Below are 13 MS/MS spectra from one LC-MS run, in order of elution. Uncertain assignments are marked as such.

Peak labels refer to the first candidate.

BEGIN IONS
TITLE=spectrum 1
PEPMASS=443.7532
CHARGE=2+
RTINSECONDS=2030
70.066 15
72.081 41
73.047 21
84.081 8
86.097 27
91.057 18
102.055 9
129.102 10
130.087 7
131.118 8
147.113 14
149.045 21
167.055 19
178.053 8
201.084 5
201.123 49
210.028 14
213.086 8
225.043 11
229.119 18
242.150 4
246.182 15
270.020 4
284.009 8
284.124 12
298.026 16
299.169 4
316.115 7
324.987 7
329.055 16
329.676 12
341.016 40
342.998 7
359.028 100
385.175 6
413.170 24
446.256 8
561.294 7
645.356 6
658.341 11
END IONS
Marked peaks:
ion	m/z
immonium K-NH3	84.081
immonium L/I	86.097
immonium E	102.055
y1-H2O+	129.102
y1-NH3+	130.087
y1+	147.113
b2+	242.150
b3+	299.169
y6+	645.356
Matches:
  LQGQLAEK (probable)

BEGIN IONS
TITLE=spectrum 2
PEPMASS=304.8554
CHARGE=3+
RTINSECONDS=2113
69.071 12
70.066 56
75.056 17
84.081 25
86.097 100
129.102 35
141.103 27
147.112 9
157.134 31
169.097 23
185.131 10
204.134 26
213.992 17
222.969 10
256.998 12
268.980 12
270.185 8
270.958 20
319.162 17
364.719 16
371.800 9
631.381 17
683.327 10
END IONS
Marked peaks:
ion	m/z
immonium P	70.066
immonium K-NH3	84.081
immonium L/I	86.097
y1-H2O+	129.102
internal AP-CO	141.103
y1+	147.112
a2+	157.134
internal AP	169.097
b2+	185.131
y2+	204.134
y3+	319.162
y7++	364.719
y6+	631.381
Matches:
  IAPALKDGK (secure)

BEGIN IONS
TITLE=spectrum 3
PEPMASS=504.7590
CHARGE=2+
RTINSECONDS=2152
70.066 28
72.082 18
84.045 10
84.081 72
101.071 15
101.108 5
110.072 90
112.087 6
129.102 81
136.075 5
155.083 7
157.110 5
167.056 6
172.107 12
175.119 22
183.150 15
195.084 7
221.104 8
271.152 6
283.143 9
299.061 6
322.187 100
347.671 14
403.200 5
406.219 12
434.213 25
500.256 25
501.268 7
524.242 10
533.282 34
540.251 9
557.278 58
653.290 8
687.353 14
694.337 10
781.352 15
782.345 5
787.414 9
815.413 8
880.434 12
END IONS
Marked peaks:
ion	m/z
immonium V	72.082
immonium E-H2O	84.045
immonium K-NH3	84.081
immonium Q	101.071
a1+	101.108
immonium R-NH3	112.087
y1-H2O+	157.110
y1+	175.119
y2+	322.187
y4+	524.242
y5+	653.290
y6+	781.352
Matches:
  KVQESDFR (secure)
Probable second peptide in the scan: RNYVPGQHGPNNR (3+, m/z 503.59): b2+ 271.152, b3+ 434.213, y4+ 500.256, b4+ 533.282, y5+ 557.278, b6+ 687.353, y6+ 694.337, b7+ 815.413

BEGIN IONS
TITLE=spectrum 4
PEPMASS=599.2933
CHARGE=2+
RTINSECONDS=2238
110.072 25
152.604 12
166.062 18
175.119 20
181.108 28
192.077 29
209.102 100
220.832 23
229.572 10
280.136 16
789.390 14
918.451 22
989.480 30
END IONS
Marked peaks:
ion	m/z
immonium H	110.072
y1+	175.119
a2+	181.108
b2+	209.102
b3+	280.136
y6+	789.390
y7+	918.451
y8+	989.480
Matches:
  AHAEMQNIQR (probable)

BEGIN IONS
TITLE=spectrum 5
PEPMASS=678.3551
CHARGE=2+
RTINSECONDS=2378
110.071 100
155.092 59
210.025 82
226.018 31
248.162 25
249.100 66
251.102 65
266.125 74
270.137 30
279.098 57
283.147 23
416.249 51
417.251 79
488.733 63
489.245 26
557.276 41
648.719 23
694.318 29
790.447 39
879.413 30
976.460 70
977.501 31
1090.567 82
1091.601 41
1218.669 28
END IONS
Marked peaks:
ion	m/z
immonium H	110.071
b2-NH3+	249.100
b2+	266.125
y8+	790.447
y11+	1090.567
Matches:
  HQTQASSTVALGR (uncertain)

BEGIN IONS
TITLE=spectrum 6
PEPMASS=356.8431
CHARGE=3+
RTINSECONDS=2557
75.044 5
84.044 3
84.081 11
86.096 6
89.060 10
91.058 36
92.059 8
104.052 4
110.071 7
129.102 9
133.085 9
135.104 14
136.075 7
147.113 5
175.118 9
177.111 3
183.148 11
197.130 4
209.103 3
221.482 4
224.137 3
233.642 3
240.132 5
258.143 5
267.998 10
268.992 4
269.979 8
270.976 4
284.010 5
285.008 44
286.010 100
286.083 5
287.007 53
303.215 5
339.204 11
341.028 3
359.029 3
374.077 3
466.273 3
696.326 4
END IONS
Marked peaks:
ion	m/z
immonium Q-NH3	84.044
immonium K-NH3	84.081
immonium L/I	86.096
immonium M	104.052
immonium Y	136.075
y1+	175.118
b2-H2O+	224.137
y3++	233.642
y2+	303.215
y3+	466.273
y5+	696.326
Matches:
  QLMDDYKR (probable)

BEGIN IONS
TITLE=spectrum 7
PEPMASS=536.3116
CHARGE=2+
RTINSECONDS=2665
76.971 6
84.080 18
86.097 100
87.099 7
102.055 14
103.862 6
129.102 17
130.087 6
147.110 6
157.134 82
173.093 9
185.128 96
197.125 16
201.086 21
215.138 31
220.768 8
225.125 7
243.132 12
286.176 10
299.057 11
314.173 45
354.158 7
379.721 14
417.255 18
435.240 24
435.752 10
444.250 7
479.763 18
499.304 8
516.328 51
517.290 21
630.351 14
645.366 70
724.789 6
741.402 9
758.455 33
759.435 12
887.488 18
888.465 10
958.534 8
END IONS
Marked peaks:
ion	m/z
immonium K-NH3	84.080
immonium L/I	86.097
immonium L/I isotope	87.099
immonium E	102.055
y1-H2O+	129.102
y1-NH3+	130.087
a2+	157.134
internal AE-CO	173.093
b2+	185.128
internal AE	201.086
internal EI-CO	215.138
internal EI	243.132
a3+	286.176
b3+	314.173
y3+	417.255
y7-H2O++	435.240
y7++	444.250
y8++	479.763
y4-NH3+	499.304
y4+	516.328
y5+	645.366
y6+	758.455
y7+	887.488
y8+	958.534
Matches:
  LAEIEVNRK (secure)

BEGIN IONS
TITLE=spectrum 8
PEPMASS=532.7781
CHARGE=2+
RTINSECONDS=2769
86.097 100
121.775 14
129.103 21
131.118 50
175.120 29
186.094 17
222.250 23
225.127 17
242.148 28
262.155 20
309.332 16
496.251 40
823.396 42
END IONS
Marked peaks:
ion	m/z
immonium L/I	86.097
y1+	175.120
b2-NH3+	225.127
b2+	242.148
y2+	262.155
y4+	496.251
y7+	823.396
Matches:
  LQNNVSFSR (secure)

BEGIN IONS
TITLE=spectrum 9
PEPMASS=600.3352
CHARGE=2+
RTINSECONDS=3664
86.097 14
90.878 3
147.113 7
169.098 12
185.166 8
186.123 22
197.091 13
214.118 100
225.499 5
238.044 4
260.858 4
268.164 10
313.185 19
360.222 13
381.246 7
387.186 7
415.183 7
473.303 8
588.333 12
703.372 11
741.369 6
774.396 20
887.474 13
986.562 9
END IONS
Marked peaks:
ion	m/z
immonium L/I	86.097
y1+	147.113
a2+	186.123
b2-NH3+	197.091
b2+	214.118
b3+	313.185
y3+	360.222
internal LADD	415.183
y4+	473.303
y5+	588.333
y6+	703.372
y7+	774.396
y8+	887.474
y9+	986.562
Matches:
  VNVLADDINVK (secure)

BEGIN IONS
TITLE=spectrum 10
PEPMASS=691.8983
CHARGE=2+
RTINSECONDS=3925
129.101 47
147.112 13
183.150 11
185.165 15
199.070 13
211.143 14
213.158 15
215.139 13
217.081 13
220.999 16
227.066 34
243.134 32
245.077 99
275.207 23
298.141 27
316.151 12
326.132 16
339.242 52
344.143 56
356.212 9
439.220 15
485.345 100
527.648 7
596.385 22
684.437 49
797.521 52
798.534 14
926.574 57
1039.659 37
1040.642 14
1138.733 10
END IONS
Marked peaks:
ion	m/z
y1-H2O+	129.101
y1+	147.112
internal PL-CO	183.150
internal VL-CO	185.165
internal PL	211.143
internal VL	213.158
internal LE-CO	215.139
a2+	217.081
b2-H2O+	227.066
internal LE	243.134
b2+	245.077
y2+	275.207
a3+	316.151
b3-H2O+	326.132
b3+	344.143
b4-H2O+	439.220
y4+	485.345
y5-NH3+	596.385
y6+	684.437
y7+	797.521
y8+	926.574
y9+	1039.659
y10+	1138.733
Matches:
  EDVLELAQPLKK (secure)

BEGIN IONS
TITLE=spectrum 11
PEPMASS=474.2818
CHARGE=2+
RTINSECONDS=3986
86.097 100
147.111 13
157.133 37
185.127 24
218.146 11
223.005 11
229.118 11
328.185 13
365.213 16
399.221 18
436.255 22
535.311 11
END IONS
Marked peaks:
ion	m/z
immonium L/I	86.097
y1+	147.111
a2+	157.133
b2+	185.127
y2+	218.146
y3+	365.213
internal ADLV	399.221
y4+	436.255
y5+	535.311
Matches:
  LADLVAFAK (secure)

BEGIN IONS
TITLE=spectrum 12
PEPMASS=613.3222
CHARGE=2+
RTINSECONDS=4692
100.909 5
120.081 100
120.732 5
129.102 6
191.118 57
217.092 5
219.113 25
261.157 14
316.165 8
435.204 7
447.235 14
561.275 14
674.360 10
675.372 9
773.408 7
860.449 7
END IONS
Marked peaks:
ion	m/z
immonium F	120.081
y1-H2O+	129.102
a2+	191.118
b2+	219.113
y2+	261.157
b4-H2O+	435.204
y3+	447.235
y4+	561.275
y5+	674.360
y7+	860.449
Matches:
  AFFSVINWNK (secure)

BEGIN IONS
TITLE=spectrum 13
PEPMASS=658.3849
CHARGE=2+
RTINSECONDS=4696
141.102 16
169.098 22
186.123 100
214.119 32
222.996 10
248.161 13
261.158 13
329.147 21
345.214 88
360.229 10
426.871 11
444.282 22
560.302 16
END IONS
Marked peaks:
ion	m/z
a2+	186.123
b2+	214.119
y2+	248.161
b3+	329.147
y3+	345.214
internal LFV	360.229
y4+	444.282
Matches:
  NVDAILFVVPTK (probable)

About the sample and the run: Organisms in this study: Streptococcus pneumoniae TIGR4 and Streptococcus pneumoniae D39. Cell lysates of Streptococcus pneumoniae strains TIGR4, a TIGR4 prp deletion mutant and D39 were fractionated by size-exclusion chromatography to identify an unknown protease. Protein bands from SDS-PAGE of the collected fractions were excised and identified by LC-MS/MS. Sample details: strain: D39; genotype: wild type; material: cell lysate; extract: size-exclusion fractions 4-5, >10 kDa, SDS-PAGE band. Digestion enzyme: trypsin. Mass spectrometer: Q Exactive HF. Fragmentation method: HCD.